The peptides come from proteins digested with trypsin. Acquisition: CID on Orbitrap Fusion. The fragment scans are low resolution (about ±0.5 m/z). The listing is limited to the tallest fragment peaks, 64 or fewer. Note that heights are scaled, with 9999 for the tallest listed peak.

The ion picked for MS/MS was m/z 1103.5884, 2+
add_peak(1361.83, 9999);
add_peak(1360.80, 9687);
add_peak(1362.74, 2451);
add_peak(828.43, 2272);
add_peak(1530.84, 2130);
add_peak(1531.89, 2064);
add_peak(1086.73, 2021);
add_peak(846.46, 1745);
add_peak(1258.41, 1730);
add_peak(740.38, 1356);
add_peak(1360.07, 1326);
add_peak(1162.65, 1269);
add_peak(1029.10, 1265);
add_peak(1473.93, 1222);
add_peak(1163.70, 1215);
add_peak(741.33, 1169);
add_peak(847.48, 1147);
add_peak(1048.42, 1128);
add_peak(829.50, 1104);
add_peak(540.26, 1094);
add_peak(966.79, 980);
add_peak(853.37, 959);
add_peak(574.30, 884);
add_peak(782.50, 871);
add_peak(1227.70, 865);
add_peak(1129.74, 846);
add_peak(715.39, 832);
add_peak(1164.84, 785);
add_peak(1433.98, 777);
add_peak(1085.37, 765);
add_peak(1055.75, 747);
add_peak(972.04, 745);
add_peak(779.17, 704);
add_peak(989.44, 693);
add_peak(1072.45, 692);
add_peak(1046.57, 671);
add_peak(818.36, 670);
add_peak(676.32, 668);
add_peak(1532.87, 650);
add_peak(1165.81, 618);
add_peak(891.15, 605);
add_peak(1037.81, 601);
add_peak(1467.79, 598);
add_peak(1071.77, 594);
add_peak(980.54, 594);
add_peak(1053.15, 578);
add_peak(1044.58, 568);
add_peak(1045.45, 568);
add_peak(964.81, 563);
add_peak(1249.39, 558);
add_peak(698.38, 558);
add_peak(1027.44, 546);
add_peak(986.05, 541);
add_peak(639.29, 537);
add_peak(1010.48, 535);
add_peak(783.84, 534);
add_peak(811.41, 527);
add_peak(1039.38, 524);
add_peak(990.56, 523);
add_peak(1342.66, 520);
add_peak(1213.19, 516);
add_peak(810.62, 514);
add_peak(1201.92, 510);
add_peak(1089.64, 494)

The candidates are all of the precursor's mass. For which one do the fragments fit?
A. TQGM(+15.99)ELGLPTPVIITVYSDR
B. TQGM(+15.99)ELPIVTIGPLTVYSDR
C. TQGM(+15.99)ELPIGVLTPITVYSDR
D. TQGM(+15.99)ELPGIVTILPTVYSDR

A, which is TQGM(+15.99)ELGLPTPVIITVYSDR.

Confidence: very strong, 99%
Ions assigned: y4 (540.26), y5 +V (639.29), y6 +T (740.38), y7 +I (853.37), y10 +PVI (1162.65), y12 +PT (1360.80), y13 +L (1473.93), y14 +G (1530.84), y19^2+ (1053.15), b6 (676.32), b8 +GL (846.46), b10 +PT (1044.58), y12-H2O (1342.66), b7-H2O (715.39), b8-H2O (828.43), b10-NH3 (1027.44), a8 (818.36), b8-H2O M+1 (829.50), b8 M+1 (847.48), y12 M+1 (1361.83), y14 M+1 (1531.89)